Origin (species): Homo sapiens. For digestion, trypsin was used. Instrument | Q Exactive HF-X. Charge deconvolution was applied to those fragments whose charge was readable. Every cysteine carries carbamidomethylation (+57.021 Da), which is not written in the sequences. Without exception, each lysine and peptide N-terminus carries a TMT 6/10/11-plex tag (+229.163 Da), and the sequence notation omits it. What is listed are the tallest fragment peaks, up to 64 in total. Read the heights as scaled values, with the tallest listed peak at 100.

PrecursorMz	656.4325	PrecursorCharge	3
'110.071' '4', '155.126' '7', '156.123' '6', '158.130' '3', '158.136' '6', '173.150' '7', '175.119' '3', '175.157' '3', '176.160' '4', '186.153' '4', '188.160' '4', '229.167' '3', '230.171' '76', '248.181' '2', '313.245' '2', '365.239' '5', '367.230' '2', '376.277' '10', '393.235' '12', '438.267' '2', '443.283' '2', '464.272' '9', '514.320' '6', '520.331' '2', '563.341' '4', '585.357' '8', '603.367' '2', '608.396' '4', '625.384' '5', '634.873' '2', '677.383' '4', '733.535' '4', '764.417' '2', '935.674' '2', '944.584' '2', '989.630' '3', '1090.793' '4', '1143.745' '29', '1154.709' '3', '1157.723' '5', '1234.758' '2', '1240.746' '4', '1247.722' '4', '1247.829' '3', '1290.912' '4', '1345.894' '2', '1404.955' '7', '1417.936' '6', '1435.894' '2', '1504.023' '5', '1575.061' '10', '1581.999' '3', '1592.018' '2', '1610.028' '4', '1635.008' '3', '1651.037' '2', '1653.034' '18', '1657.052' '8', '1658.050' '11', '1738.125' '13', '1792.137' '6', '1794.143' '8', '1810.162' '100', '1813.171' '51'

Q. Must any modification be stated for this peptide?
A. No, nothing to report.

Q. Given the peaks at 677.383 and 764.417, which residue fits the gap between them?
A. Difference 87.034, in line with serine (S) (residue mass 87.032).

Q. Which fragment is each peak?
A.
376.277 → y1
733.535 → y2
1090.793 → y3
1290.912 → y5
1404.955 → y6
1504.023 → y7
1575.061 → y8
393.235 → b1
464.272 → b2
563.341 → b3
677.383 → b4
764.417 → b5
1234.758 → b7
1592.018 → b8
365.239 → a1
230.171 → intact tag

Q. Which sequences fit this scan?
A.
* YAVNSIKKK - 0.99

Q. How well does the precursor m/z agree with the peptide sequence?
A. Error in ppm: +0.3 (calculated m/z 656.4323).

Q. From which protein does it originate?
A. Hepatocyte growth factor-regulated tyrosine kinase substrate (HGS, O14964), residues 44 to 52.

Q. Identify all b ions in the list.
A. b1, b2, b3, b4, b5, b7 and b8.